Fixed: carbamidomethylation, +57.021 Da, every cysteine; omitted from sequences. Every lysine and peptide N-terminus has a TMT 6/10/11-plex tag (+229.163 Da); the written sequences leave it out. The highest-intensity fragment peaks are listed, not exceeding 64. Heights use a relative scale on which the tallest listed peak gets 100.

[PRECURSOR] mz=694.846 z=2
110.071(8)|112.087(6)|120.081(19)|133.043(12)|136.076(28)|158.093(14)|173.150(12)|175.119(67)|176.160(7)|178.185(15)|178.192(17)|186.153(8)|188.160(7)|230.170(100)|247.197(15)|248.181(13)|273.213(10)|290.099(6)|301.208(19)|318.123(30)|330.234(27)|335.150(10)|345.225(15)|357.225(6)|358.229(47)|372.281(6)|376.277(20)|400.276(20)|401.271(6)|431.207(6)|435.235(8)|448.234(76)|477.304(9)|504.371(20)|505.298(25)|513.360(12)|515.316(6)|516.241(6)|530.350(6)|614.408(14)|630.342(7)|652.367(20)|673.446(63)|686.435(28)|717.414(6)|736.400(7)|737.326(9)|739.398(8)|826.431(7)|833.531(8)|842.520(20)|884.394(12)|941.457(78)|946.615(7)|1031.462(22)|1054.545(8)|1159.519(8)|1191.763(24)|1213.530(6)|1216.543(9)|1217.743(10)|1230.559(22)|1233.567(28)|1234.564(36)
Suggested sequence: QFFSSDICR
Probability: 99%
Mods: only the fixed ones
Formula: C58[13C]4H94N15[15N]O18S
Monoisotopic mass: 1387.6757 Da
Intensity explained: 52%
Bond coverage: 8 of 8
Taxon: Homo sapiens
Specificity: one end was not made by the enzyme
Order not shown by the fragments: none
Peak assignments:
112.09,R-NH3 immonium
120.08,F immonium
133.04,C(cam) immonium
158.09,y1-NH3
175.12,y1
230.17,whole tag
290.10,internal SSD
318.12,y2-NH3
330.23,a1
335.15,y2
358.23,b1
431.21,y3-NH3
448.23,y3
477.30,a2
505.30,b2
516.24,y8(2+)
652.37,b3
737.33,y6
739.40,b4
826.43,b5
884.39,y7
941.46,b6
1031.46,y8
1054.55,b7

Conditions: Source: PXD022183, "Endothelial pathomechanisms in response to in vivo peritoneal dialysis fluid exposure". Sample organism: Homo sapiens. The study examines how exposure to conventional glucose-based peritoneal dialysis fluid changes the proteome of peritoneal vascular endothelium. Omental arterioles were micro-dissected from biopsies of children on peritoneal dialysis and of age-matched controls with normal renal function, then compared by TMT multiplexed proteomics; a parallel in vitro endothelial cell model tested dialysis fluid with and without alanyl-glutamine. Proteolysis: trypsin. Instrument: Q Exactive, HCD.